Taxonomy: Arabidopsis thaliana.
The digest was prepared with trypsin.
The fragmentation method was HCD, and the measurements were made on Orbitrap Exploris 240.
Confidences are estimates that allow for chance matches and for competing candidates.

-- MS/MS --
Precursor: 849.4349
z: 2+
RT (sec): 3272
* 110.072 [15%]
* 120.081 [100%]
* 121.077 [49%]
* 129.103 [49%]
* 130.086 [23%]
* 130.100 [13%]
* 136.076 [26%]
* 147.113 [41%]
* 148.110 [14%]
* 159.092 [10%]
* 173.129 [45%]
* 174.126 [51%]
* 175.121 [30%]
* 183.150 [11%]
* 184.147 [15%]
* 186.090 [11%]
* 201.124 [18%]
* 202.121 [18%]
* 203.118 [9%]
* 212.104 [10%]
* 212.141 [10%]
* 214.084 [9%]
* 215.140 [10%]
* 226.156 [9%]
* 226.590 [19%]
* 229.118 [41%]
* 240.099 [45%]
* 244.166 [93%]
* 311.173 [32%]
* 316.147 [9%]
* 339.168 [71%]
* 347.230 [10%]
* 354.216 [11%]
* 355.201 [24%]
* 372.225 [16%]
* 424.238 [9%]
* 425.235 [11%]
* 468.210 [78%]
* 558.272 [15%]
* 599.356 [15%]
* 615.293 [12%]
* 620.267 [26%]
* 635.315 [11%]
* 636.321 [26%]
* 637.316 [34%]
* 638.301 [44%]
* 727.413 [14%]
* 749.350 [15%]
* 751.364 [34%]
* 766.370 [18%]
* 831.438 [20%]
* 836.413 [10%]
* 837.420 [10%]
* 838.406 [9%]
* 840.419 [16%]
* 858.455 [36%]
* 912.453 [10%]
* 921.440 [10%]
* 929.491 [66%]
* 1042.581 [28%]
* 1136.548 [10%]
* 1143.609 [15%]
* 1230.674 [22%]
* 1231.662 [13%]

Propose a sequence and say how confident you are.
[Gln->pyro-Glu]-QQVESTLAMQNLQPK
Posterior probability: 0.99

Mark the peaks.
y1-H2O = 129.103, y1-NH3 = 130.086, y1 = 147.113, internal-VE-CO = 201.124, a2 = 212.104, internal-TL = 215.140, y2-H2O = 226.156, internal-VE = 229.118, b2 = 240.099, y2 = 244.166, a3 = 311.173, b3 = 339.168, y3-H2O = 354.216, y3-NH3 = 355.201, y3 = 372.225, b4 = 468.210, y5 = 599.356, y6 = 727.413, b7-H2O = 751.364, b8 = 840.419, y7 = 858.455, y8 = 929.491, y9 = 1042.581

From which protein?
Inner membrane protein ALBINO3, chloroplastic (ALB3, Q8LBP4), residues 161 to 175 (not unique: other genes encoding it, 1).

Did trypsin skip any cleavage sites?
None were missed.

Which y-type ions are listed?
y1, y2, y3, y5, y6, y7, y8 and y9.